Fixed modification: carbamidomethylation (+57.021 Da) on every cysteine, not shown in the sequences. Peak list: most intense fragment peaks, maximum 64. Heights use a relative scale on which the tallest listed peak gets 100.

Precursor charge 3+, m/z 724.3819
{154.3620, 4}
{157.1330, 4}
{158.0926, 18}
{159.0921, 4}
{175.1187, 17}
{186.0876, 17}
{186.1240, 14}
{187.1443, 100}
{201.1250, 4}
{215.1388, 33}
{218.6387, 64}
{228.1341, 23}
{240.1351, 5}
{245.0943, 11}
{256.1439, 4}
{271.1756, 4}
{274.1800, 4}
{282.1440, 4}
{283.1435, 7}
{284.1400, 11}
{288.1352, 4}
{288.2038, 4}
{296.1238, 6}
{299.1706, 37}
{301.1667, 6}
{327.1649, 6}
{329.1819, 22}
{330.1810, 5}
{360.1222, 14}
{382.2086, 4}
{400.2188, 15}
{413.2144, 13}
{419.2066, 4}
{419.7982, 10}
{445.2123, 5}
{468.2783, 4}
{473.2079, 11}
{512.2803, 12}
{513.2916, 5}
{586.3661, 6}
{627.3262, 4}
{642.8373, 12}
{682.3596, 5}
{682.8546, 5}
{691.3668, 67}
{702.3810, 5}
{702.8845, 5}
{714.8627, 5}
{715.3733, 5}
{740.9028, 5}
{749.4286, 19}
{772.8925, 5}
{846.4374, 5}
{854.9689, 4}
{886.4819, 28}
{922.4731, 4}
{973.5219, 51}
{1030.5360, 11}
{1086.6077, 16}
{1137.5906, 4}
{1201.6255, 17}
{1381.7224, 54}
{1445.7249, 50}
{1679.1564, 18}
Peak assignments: y1 = 175.1187, y2 = 288.2038, y5 = 586.3661, y6 = 749.4286, y7 = 886.4819, y8 = 973.5219, y9 = 1086.6077, y10 = 1201.6255, y12 = 1445.7249, y13^2+ = 772.8925, b2 = 215.1388, b3 = 329.1819, b4 = 400.2188, y1-NH3 = 158.0926, y2-NH3 = 271.1756, y12-CH4SO = 1381.7224, y13-CH4SO^2+ = 740.9028, b4-H2O = 382.2086, a2 = 187.1443, internal-NA = 186.0876, internal-IS = 201.1250, internal-LN = 228.1341, internal-PM(ox) = 245.0943, internal-LNA = 299.1706, internal-PM(ox)D = 360.1222, internal-NALN = 413.2144, internal-PM(ox)DI = 473.2079
Suggested sequence: TLNALNVPM(ox)DISHYNALLR
Probability correct: 99%
Precursor mass error: +1.6 ppm | Bonds covered: 13 of 18 | From protein: Leucine-rich PPR motif-containing protein, mitochondrial (bsf, Q9VJ86) | Residues: 130-148 | Protein's organism: Drosophila melanogaster | Stretches of unproven order: T1-L2, L5-N6, P8-M9, N15-L17

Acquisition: Organism: Drosophila melanogaster. The sample: material: flight muscle. The enzyme used for digestion was trypsin. The mass spectrometer used was Q Exactive HF, with HCD as the fragmentation method.